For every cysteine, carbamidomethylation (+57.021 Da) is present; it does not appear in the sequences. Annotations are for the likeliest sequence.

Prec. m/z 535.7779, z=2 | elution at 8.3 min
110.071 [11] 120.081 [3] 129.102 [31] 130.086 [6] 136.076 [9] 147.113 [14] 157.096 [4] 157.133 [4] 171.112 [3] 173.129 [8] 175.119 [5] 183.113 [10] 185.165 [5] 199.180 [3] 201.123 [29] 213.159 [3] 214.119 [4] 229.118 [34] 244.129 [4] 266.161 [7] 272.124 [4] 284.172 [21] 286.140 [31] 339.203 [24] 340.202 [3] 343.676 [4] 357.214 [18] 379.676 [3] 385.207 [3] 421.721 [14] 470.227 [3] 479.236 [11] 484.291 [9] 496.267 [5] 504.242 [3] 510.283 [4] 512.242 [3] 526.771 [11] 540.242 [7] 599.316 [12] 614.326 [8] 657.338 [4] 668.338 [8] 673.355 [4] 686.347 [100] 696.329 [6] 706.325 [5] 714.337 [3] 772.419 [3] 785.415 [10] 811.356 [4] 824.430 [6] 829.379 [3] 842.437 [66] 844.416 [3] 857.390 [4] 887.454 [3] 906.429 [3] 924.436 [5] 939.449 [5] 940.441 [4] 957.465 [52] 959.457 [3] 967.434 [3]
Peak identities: y1 +K at 147.113; y2 +H at 284.172; y4 +SI at 484.291; y5 +D at 599.316; y6 +S at 686.347; y6^2+ at 343.676; y7 +V at 785.415; y8 +G at 842.437; y8^2+ at 421.721; y9 +D at 957.465; y9^2+ at 479.236; b2 +LD at 229.118; b3 +G at 286.140; b4 +V at 385.207; b9 at 924.436; y1-H2O at 129.102; y1-NH3 at 130.086; y2-H2O at 266.161; y6-H2O at 668.338; y8-H2O at 824.430; y9-H2O at 939.449; y9-NH3 at 940.441; y9-H2O^2+ at 470.227; b9-H2O at 906.429; a2 at 201.123; a4 at 357.214; prec-H2O^2+ at 526.771; int GV at 157.096; int GVS at 244.129; int DGV at 272.124; imm. H at 110.071
Sequences that fit:
  LDGVSDSIHK (very strong)
Formula: C45H75N13O17
Precursor mass error: +0.8 ppm
Share of listed intensity explained: 76%
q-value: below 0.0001
Precursor neutral mass: 1069.541 Da
Order taken from the database: S7-I8

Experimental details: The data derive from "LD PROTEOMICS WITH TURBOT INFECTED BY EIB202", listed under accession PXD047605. The sample analysed here came from Scophthalmus maximus. The sample: material: liver lipid droplets; time: 48 hours post-injection; treatment: PBS injection (control). Proteins were cut into peptides with trypsin. Acquisition details: instrument Q Exactive HF, fragmentation HCD.